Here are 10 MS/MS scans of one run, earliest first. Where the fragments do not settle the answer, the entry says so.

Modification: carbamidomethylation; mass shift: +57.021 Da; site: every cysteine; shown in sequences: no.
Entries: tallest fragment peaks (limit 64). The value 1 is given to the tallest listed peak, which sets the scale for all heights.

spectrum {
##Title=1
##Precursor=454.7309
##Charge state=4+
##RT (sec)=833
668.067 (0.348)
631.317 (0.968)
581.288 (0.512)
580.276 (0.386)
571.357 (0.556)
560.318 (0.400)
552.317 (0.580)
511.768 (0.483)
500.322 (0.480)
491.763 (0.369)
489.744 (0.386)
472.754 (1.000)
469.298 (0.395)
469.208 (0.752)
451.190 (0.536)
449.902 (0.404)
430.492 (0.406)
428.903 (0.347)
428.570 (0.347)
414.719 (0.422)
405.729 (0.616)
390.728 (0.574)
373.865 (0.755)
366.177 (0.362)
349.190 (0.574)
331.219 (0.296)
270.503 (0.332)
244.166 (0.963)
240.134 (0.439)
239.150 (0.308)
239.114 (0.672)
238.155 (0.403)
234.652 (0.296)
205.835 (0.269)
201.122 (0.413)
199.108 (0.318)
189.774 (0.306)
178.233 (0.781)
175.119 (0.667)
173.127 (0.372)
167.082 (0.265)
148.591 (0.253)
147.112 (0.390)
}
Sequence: HTETVDKGLS[Phospho]PAQKPK
Match confidence: 85%
Other candidates: none
Residues whose order the peaks leave open: H1-T2, E3-T4, V5-P11, Q13-K14
Peak identities: 147.11 -> y1 +K, 244.17 -> y2 +P, 500.32 -> y4 +QK, 571.36 -> y5 +A, 449.90 -> y12 3+, 239.11 -> b2 +HT, 469.21 -> b4 +ET, 451.19 -> b4-H2O

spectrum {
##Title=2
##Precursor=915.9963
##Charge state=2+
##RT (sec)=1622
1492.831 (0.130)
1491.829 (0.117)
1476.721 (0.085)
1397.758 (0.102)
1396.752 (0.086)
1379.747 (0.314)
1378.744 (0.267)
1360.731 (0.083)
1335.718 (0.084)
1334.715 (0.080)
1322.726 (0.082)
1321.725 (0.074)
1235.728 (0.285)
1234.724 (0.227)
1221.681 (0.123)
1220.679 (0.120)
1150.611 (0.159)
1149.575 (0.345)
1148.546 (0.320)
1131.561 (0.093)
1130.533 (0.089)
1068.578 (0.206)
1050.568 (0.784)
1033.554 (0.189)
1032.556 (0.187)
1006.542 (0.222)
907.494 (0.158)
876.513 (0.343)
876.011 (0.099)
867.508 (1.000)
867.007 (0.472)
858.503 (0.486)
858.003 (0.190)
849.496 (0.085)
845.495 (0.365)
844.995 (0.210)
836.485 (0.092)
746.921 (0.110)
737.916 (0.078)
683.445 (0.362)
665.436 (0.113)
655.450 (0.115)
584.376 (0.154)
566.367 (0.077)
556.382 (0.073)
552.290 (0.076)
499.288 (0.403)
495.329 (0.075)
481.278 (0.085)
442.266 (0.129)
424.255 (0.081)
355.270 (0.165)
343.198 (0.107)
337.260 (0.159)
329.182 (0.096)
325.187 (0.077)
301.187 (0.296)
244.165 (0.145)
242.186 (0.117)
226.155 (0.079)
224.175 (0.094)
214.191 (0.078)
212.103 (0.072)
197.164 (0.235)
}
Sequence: KLIGTAVPQRTS[Phospho]PTGPK
Match confidence: 95%
Other candidates: KLIGTAVPQRT[Phospho]SPTGPK 5%
Residues whose order the peaks leave open: K1-L2, G4-A6, P8-S12, P13-T14, P16-K17
Peak identities under the best match: 244.17 -> y2 +PK, 301.19 -> y3 +G, 499.29 -> y5 +PT, 1148.55 -> y10, 1476.72 -> y14, 242.19 -> b2 +KL, 355.27 -> b3 +I, 584.38 -> b6 +GTA, 683.45 -> b7 +V, 226.16 -> y2-H2O, 481.28 -> y5-H2O, 1050.57 -> y10-H3PO4, 1130.53 -> y10-H2O, 1220.68 -> y12-H3PO4, 1321.73 -> y13-H3PO4, 1378.74 -> y14-H3PO4, 1491.83 -> y15-H3PO4, 224.18 -> b2-H2O, 337.26 -> b3-H2O, 495.33 -> b5-H2O, 566.37 -> b6-H2O, 665.44 -> b7-H2O, 1234.72 -> b12-H3PO4, 214.19 -> a2, 556.38 -> a6, 655.45 -> a7, 867.01 -> precursor-H3PO4 2+, 325.19 -> internal-VPQ, 329.18 -> internal-GTAV, 343.20 -> internal-IGTA, 1221.68 -> y12-H3PO4 iso1, 1235.73 -> b12-H3PO4 iso1, 1322.73 -> y13-H3PO4 iso1, 1379.75 -> y14-H3PO4 iso1, 1492.83 -> y15-H3PO4 iso1

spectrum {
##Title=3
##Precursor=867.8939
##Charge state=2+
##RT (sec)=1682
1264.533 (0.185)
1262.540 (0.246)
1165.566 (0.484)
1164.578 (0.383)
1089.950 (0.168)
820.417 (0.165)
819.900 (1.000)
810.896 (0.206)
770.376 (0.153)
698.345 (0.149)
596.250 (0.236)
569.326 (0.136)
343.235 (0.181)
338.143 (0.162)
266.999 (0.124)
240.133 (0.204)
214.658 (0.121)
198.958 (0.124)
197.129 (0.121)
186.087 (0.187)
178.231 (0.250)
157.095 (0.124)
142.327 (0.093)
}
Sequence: GQSTVPPCTAS[Phospho]PEPVK
Match confidence: 80%
Other candidates: GQSTVPPCT[Phospho]ASPEPVK 10%
Peak identities under the best match: 343.24 -> y3 +PVK, 569.33 -> y5 +PE, 1262.54 -> y11, 186.09 -> b2 +GQ, 1164.58 -> y11-H3PO4

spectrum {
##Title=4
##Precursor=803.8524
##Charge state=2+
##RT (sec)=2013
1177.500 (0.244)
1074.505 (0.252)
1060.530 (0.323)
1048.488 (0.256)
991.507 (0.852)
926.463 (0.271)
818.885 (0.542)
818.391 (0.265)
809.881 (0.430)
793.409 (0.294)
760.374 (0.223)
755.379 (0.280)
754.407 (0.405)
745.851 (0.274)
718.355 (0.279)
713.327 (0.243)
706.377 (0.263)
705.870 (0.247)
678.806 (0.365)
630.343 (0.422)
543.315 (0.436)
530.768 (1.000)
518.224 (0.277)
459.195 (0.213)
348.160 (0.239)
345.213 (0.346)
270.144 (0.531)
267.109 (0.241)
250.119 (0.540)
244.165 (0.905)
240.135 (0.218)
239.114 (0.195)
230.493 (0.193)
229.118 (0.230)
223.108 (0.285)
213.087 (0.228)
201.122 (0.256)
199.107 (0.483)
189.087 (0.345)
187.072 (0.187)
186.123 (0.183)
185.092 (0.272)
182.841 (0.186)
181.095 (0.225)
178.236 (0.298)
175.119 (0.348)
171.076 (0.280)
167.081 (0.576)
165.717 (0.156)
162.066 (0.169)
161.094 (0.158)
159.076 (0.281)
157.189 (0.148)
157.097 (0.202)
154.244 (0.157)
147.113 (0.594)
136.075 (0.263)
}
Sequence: YSPTS[Phospho]PTYSPTTPK
Match confidence: 90%
Other candidates: none
Residues whose order the peaks leave open: Y1-S2, P3-S5, P6-T7, P10-T11
Peak identities: 147.11 -> y1 +K, 244.17 -> y2 +P, 345.21 -> y3 +T, 543.32 -> y5 +PT, 630.34 -> y6 +S, 793.41 -> y7 +Y, 991.51 -> y9 +PT, 678.81 -> y12 2+ +PTS[Phospho], 1060.53 -> y10-H3PO4, 530.77 -> y10-H3PO4 2+, 518.22 -> b5-H3PO4, 223.11 -> a2, 136.08 -> Y immonium

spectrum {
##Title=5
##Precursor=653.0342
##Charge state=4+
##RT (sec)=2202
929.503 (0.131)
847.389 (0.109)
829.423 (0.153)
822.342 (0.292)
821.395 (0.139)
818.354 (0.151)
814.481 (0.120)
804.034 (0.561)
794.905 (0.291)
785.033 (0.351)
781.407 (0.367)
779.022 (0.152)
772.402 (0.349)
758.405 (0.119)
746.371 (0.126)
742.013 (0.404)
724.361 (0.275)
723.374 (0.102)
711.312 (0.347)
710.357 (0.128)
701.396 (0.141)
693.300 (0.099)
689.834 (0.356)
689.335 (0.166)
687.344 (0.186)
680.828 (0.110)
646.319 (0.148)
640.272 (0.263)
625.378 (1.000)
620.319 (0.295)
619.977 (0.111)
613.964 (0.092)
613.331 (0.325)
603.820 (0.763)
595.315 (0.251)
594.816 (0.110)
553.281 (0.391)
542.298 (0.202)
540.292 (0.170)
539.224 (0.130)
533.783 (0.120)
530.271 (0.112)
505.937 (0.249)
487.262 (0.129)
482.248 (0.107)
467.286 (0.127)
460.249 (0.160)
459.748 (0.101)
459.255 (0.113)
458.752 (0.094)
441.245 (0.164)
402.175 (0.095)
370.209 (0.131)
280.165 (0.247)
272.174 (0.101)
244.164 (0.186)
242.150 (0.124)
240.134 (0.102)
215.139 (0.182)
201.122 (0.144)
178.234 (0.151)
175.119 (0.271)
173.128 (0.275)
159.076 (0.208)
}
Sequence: TGESARSEDDAAS[Phospho]GEHDIQIEGVR
Match confidence: 80%
Other candidates: TGES[Phospho]ARSEDDAASGEHDIQIEGVR 5%
Peak identities under the best match: 175.12 -> y1 +R, 460.25 -> y4 +EGV, 701.40 -> y6 +QI, 814.48 -> y7 +I, 929.50 -> y8 +D, 533.78 -> y9 2+ +H, 159.08 -> b2 +TG, 689.34 -> b7, 818.35 -> b8 +E, 847.39 -> y16-H3PO4 2+

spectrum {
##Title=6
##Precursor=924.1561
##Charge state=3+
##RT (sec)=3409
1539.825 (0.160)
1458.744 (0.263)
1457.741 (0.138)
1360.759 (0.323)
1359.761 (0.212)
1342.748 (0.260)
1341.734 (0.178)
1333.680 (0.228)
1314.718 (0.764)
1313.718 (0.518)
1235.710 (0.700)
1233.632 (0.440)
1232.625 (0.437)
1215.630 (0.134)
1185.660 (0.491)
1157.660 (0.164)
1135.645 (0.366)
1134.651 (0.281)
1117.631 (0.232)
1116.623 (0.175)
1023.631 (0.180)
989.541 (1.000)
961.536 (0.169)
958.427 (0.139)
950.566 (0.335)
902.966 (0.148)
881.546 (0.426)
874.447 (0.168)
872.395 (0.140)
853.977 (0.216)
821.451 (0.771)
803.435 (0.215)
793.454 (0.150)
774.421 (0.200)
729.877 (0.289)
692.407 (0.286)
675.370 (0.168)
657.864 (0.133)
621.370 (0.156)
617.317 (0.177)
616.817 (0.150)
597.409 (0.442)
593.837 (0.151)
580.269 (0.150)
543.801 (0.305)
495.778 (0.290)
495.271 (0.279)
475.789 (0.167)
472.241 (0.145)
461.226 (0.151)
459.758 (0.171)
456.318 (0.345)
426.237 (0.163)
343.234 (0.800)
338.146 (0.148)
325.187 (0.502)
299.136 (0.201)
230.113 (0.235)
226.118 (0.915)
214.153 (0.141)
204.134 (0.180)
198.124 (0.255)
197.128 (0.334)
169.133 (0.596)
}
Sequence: KLLEHAEPAPVQPQPSS[Phospho]PQTVLPVK
Match confidence: 98%
Other candidates: none
Residues whose order the peaks leave open: K1-H5, P13-Q14, P15-S17, P18-V21, P23-K25
Peak identities: 343.23 -> y3 +PVK, 456.32 -> y4 +L, 881.55 -> y8, 1232.63 -> y11 +PSS[Phospho], 616.82 -> y11 2+, 1457.74 -> y13 +PQ, 621.37 -> b5, 692.41 -> b6 +A, 821.45 -> b7 +E, 459.76 -> b8 2+ +P, 989.54 -> b9 +A, 495.27 -> b9 2+, 543.80 -> b10 2+ +P, 1185.66 -> b11 +V, 1313.72 -> b12 +Q, 950.57 -> y9-H3PO4, 475.79 -> y9-H3PO4 2+, 1134.65 -> y11-H3PO4, 1359.76 -> y13-H3PO4, 169.13 -> b3-H2O 2+, 803.44 -> b7-H2O, 793.45 -> a7, 1157.66 -> a11, 197.13 -> internal-PV, 198.12 -> internal-QP-CO, 226.12 -> internal-QP, 230.11 -> internal-QT, 325.19 -> internal-PVQ, 338.15 -> internal-EHA, 426.24 -> internal-PQTV, 617.32 -> y11 2+ iso1, 1135.65 -> y11-H3PO4 iso1, 1233.63 -> y11 iso1, 1314.72 -> b12 iso1, 1360.76 -> y13-H3PO4 iso1

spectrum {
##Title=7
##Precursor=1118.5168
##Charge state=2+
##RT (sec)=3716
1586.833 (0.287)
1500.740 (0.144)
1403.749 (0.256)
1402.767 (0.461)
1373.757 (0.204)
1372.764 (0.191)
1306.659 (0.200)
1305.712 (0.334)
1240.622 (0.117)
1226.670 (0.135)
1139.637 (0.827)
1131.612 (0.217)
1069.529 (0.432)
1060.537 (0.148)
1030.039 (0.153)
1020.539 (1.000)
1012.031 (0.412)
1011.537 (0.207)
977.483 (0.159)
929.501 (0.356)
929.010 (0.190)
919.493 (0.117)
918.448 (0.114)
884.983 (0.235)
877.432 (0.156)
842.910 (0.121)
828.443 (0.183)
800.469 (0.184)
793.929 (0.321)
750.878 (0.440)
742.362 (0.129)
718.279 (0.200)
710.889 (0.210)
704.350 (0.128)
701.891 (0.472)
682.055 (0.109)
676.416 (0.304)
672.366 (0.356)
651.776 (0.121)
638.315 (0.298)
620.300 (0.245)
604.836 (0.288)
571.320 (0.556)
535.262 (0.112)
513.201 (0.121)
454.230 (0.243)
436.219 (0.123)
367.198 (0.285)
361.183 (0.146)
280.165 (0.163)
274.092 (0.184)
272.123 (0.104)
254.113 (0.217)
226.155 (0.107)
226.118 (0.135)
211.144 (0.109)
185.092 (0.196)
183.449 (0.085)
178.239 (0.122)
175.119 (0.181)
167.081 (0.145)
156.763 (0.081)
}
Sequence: SPSLS[Phospho]PSPPS[Phospho]PIEKTPLGER
Match confidence: 98%
Other candidates: none
Residues whose order the peaks leave open: S1-P2, L4-S5, P6-S7, P8-S10, P11-I12, P16-L17, G18-E19
Peak identities: 175.12 -> y1 +R, 361.18 -> y3 +GE, 571.32 -> y5 +PL, 672.37 -> y6 +T, 800.47 -> y7 +K, 929.50 -> y8 +E, 1139.64 -> y10 +PI, 1500.74 -> y13 +PPS[Phospho], 750.88 -> y13 2+, 842.91 -> y15 2+ +PS, 185.09 -> b2 +SP, 272.12 -> b3 +S, 604.84 -> y11-H3PO4 2+, 1305.71 -> y12-H3PO4, 1402.77 -> y13-H3PO4, 701.89 -> y13-H3PO4 2+, 742.36 -> y13-NH3 2+, 1586.83 -> y15-H3PO4, 793.93 -> y15-H3PO4 2+, 877.43 -> y16-H3PO4 2+, 977.48 -> y18-H3PO4 2+, 167.08 -> b2-H2O, 254.11 -> b3-H2O, 367.20 -> b4-H2O, 454.23 -> b5-H3PO4, 638.32 -> b7-H3PO4, 718.28 -> b7-H2O, 1069.53 -> precursor-H3PO4 2+, 211.14 -> internal-PI

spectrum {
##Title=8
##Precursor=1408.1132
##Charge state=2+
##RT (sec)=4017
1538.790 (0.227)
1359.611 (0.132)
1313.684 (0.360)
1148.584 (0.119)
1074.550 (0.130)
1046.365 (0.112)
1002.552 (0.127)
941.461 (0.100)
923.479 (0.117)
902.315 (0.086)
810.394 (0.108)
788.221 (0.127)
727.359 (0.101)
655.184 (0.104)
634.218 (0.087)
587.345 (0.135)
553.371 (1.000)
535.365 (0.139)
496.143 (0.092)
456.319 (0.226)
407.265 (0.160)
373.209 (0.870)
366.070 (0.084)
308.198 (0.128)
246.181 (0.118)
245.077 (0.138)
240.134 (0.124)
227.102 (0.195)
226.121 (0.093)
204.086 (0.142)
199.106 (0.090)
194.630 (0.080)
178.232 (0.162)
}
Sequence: QSS[Phospho]MDSEGNFNPQPVDTSNITIPEK
Match confidence: 25%
Other candidates: QS[Phospho]SMDSEGNFNPQPVDTSNITIPEK 25%; QSSMDS[Phospho]EGNFNPQPVDTSNITIPEK 10%
Peak identities under the best match: 373.21 -> y3 +PEK, 587.35 -> y5 +TI, 1002.55 -> y9, 1313.68 -> y12 +PVD, 1538.79 -> y14 +PQ, 366.07 -> b3-NH3

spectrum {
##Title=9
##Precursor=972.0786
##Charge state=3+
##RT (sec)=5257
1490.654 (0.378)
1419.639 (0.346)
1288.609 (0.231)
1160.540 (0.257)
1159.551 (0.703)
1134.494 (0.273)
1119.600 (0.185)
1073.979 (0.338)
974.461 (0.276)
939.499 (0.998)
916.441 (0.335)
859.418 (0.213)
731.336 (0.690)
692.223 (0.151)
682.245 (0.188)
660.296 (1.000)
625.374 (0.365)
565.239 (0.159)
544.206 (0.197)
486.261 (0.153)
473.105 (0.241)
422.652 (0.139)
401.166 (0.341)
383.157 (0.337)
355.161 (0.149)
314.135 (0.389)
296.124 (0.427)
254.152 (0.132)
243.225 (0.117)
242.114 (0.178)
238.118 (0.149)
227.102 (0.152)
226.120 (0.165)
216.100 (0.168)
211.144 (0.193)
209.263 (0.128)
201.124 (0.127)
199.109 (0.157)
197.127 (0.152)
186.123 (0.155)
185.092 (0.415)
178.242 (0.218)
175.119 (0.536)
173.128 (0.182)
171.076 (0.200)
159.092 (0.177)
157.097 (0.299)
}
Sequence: SPESLSS[Phospho]PAMEDLAMEWGGKAPGSEDR
Match confidence: 80%
Other candidates: SPESLS[Phospho]SPAMEDLAMEWGGKAPGSEDR 15%
Peak identities under the best match: 175.12 -> y1 +R, 660.30 -> y6, 731.34 -> y7 +A, 859.42 -> y8 +K, 916.44 -> y9 +G, 1159.55 -> y11 +WG, 1288.61 -> y12 +E, 1419.64 -> y13 +M, 1490.65 -> y14 +A, 1073.98 -> y20 2+, 185.09 -> b2 +SP, 314.14 -> b3 +E, 401.17 -> b4 +S, 296.12 -> b3-H2O, 383.16 -> b4-H2O, 157.10 -> a2, 173.13 -> internal-SL-CO, 186.12 -> internal-GK, 199.11 -> internal-PE-CO, 201.12 -> internal-SL, 226.12 -> internal-APG, 227.10 -> internal-PE, 242.11 -> internal-PGS, 544.21 -> internal-PAMED, 159.09 -> W immonium

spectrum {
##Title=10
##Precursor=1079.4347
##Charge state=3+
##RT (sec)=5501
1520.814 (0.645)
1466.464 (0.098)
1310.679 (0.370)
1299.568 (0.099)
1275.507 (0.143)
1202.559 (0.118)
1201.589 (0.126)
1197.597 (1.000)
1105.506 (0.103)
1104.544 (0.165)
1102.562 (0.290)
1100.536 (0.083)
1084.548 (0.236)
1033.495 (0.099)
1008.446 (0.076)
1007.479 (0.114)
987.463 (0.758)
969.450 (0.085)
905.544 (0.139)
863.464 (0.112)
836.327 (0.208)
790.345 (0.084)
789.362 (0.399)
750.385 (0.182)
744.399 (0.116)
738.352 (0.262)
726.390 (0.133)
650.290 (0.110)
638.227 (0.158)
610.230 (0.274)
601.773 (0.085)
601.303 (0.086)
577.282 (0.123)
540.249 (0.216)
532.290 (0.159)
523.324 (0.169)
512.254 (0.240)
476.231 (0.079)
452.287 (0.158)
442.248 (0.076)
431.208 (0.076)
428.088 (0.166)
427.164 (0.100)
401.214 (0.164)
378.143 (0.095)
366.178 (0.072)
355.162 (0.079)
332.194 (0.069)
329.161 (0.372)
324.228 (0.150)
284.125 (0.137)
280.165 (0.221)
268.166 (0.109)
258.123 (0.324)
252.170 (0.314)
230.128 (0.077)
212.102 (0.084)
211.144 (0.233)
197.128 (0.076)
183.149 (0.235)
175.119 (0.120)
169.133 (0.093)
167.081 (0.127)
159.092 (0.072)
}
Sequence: AWALFPPS[Phospho]DDYDDTDDDDPFNPQESKR
Match confidence: 45%
Other candidates: AWALFPPSDDYDDT[Phospho]DDDDPFNPQESKR 30%; AWALFPPSDDYDDTDDDDPFNPQES[Phospho]KR 15%
Peak identities under the best match: 175.12 -> y1 +R, 744.40 -> y6, 1102.56 -> y9 +PFN, 258.12 -> b2 +AW, 329.16 -> b3 +A, 442.25 -> b4 +L, 726.39 -> y6-H2O, 1084.55 -> y9-H2O, 1275.51 -> y22-H3PO4 2+, 230.13 -> a2, 159.09 -> W immonium

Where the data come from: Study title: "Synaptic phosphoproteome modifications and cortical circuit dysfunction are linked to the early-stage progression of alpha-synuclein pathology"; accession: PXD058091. Taxon: Mus musculus. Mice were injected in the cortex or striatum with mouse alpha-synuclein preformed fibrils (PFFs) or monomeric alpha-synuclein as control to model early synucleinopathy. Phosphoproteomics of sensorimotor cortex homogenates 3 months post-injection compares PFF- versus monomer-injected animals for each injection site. Digestion protease: trypsin. MS/MS on Orbitrap Fusion Lumos, fragmentation by HCD.